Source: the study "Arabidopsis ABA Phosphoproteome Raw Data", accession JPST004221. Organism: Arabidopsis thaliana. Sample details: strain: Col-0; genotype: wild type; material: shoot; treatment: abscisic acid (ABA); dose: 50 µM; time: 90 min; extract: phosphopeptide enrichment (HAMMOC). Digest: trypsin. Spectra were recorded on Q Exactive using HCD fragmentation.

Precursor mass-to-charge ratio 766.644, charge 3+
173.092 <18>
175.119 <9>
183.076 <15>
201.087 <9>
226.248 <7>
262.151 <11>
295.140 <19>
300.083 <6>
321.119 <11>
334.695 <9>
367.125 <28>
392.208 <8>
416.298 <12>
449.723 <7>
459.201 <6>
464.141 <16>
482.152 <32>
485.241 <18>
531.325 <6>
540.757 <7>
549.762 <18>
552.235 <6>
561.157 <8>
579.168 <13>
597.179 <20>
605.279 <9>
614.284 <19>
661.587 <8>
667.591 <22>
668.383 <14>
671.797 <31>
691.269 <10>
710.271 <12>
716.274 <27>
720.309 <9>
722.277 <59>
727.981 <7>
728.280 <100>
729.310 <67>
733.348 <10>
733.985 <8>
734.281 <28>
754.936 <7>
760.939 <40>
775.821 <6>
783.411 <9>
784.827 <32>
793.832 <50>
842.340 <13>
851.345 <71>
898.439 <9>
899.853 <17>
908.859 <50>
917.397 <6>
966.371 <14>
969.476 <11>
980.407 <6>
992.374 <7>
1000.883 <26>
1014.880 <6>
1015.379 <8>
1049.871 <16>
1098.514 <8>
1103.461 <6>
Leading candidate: ENATQHSETVGEDS[+79.9663]PSTADSR
Match probability: 75%
Other candidates: EANTQHSETVGEDS[+79.9663]PSTADSR (confidence 15%)
Neutral mass: 2296.910 Da
Explained peaks (first sequence):
173.092 <18> = unknown
175.119 <9> = y1
183.076 <15> = unknown
201.087 <9> = unknown
226.248 <7> = unknown
262.151 <11> = y2
295.140 <19> = unknown
300.083 <6> = unknown
321.119 <11> = unknown
334.695 <9> = unknown
367.125 <28> = unknown
392.208 <8> = unknown
416.298 <12> = unknown
449.723 <7> = unknown
459.201 <6> = y9-H3PO4 2+
464.141 <16> = unknown
482.152 <32> = unknown
485.241 <18> = unknown
531.325 <6> = unknown
540.757 <7> = unknown
549.762 <18> = unknown
552.235 <6> = y11-H3PO4 2+
561.157 <8> = unknown
579.168 <13> = unknown
597.179 <20> = unknown
605.279 <9> = unknown
614.284 <19> = unknown
661.587 <8> = unknown
667.591 <22> = unknown
668.383 <14> = unknown
671.797 <31> = unknown
691.269 <10> = b13-NH3 2+
710.271 <12> = unknown
716.274 <27> = unknown
720.309 <9> = unknown
722.277 <59> = unknown
727.981 <7> = unknown
728.280 <100> = unknown
729.310 <67> = unknown
733.348 <10> = y7
733.985 <8> = precursor-H3PO4 3+
734.281 <28> = unknown
754.936 <7> = unknown
760.939 <40> = unknown
775.821 <6> = unknown
783.411 <9> = unknown
784.827 <32> = unknown
793.832 <50> = unknown
842.340 <13> = unknown
851.345 <71> = unknown
898.439 <9> = unknown
899.853 <17> = unknown
908.859 <50> = unknown
917.397 <6> = y9-H3PO4
966.371 <14> = unknown
969.476 <11> = unknown
980.407 <6> = b9-H2O
992.374 <7> = unknown
1000.883 <26> = unknown
1014.880 <6> = unknown
1015.379 <8> = y9
1049.871 <16> = unknown
1098.514 <8> = unknown
1103.461 <6> = y11-H3PO4